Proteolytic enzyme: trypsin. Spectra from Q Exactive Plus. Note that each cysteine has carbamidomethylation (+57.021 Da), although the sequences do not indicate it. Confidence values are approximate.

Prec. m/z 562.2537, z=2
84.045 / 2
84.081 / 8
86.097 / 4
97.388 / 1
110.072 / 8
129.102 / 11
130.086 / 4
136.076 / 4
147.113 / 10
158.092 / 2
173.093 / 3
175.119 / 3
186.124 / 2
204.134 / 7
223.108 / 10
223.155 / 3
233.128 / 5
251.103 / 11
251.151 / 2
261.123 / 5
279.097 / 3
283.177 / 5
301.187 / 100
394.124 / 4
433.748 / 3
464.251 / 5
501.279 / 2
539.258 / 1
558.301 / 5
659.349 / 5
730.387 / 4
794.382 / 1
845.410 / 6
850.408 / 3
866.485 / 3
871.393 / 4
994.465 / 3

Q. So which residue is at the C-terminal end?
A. Arginine [R].

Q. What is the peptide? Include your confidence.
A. DYDATGPQTR
Est. probability: 0.99

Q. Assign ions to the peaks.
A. 84.045 (imm Q-NH3) | 136.076 (imm Y) | 158.092 (y1-NH3) | 175.119 (y1) | 251.103 (a2) | 279.097 (b2) | 394.124 (b3) | 501.279 (y4) | 558.301 (y5) | 659.349 (y6) | 730.387 (y7) | 845.410 (y8)